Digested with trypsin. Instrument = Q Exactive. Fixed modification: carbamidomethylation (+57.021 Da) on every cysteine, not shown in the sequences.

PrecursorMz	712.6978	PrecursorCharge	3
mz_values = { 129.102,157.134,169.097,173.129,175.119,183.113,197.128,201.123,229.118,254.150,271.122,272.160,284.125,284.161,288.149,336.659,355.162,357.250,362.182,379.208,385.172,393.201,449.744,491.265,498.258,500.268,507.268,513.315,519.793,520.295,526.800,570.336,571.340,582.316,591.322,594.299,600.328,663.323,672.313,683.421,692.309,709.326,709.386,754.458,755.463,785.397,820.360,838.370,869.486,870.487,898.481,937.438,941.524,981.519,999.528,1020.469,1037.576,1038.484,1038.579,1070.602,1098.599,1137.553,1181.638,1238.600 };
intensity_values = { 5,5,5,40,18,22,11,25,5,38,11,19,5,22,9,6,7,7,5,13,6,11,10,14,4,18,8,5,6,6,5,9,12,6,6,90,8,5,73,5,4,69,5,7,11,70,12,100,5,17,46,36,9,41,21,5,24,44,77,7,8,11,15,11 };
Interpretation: MRPATDILTVTVEN(+0.98)SQGFR - 99%
Error: +1.6 ppm | Matched intensity: 74% | Backbone bonds with an ion: 13 of 18 | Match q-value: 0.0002 | Observed mass: 2135.072 Da | Residues whose order the peaks leave open: M1-R2, P3-D6, G17-F18
Peak assignments: 169.097 = internal PA, 173.129 = internal TV-CO, 175.119 = y1, 183.113 = internal TV-H2O, 201.123 = internal TV, 229.118 = internal DI, 271.122 = b2-NH3, 288.149 = b2, 336.659 = b6++, 362.182 = y3-NH3, 379.208 = y3, 385.172 = internal PATD, 393.201 = b7++, 449.744 = b8++, 491.265 = b9-H2O++, 498.258 = internal PATDI, 500.268 = b9++, 507.268 = y4, 591.322 = b11-H2O++, 594.299 = y5, 600.328 = b11++, 672.313 = b6, 709.326 = y6, 785.397 = b7, 820.360 = y7-H2O, 838.370 = y7, 870.487 = a8, 898.481 = b8, 937.438 = y8, 981.519 = b9-H2O, 999.528 = b9, 1020.469 = y9-H2O, 1038.484 = y9, 1070.602 = a10, 1098.599 = b10, 1137.553 = y10, 1181.638 = b11-H2O, 1238.600 = y11